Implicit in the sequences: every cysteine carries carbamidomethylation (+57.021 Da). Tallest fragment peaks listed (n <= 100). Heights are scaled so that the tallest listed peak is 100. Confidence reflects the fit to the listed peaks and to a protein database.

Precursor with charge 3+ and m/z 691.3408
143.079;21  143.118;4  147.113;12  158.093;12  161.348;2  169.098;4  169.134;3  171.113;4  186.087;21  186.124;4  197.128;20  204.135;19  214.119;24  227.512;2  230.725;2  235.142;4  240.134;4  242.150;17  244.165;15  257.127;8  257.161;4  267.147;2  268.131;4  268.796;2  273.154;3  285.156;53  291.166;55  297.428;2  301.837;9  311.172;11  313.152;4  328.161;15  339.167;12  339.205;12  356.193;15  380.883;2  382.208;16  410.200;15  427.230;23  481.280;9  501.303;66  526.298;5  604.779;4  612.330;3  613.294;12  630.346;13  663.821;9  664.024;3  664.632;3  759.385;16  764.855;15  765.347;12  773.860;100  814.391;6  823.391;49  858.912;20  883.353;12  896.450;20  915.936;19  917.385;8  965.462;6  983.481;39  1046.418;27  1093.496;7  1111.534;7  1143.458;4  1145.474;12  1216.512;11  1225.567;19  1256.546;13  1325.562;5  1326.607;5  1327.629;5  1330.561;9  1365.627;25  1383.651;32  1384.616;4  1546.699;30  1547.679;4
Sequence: AAVNAVYGTNQSHEEPISGK
Confidence in the match: confident, 99%
Formula: C88H138N26O32
Monoisotopic mass: 2070.9970 Da
Explained intensity: 75%
Bond coverage: 17 of 19
Protein match: Uncharacterized protein (SMACR_05340, A0A8S8ZSR6)
Protein positions: 32-51
Observed mass: 2071.001 Da
Fragment matches: 143.079 is b2; 143.118 is int(AV-CO); 147.113 is y1; 158.093 is int(NA-CO); 171.113 is int(AV); 186.087 is int(NA); 186.124 is y2-H2O; 204.135 is y2; 214.119 is int(VN); 242.150 is b3; 273.154 is y3-H2O; 285.156 is int(AVN); 291.166 is y3; 339.167 is b4-NH3; 356.193 is b4; 410.200 is b5-NH3; 427.230 is b5; 501.303 is y5; 526.298 is b6; 604.779 is y11-NH3(2+); 612.330 is y6-H2O; 613.294 is y11(2+); 630.346 is y6; 663.821 is y12(2+); 759.385 is y7; 764.855 is y14-H2O(2+); 765.347 is y14-NH3(2+); 773.860 is y14(2+); 814.391 is y15-H2O(2+); 823.391 is y15(2+); 858.912 is y16(2+); 896.450 is y8; 915.936 is y17(2+); 965.462 is y18(2+); 983.481 is y9; 1111.534 is y10; 1225.567 is y11; 1365.627 is y13-H2O; 1383.651 is y13; 1546.699 is y14

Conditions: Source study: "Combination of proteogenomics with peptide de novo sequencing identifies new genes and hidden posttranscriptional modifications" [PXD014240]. The analysed material came from Sordaria macrospora. Conditions of this sample: strain: R19027 (wild type); genotype: wild type; genome: PRJNA391581; material: mycelium; time: 7 days; medium: BMM liquid medium; method: trypsin digestion, pH 8. Peptides were produced with trypsin as the protease.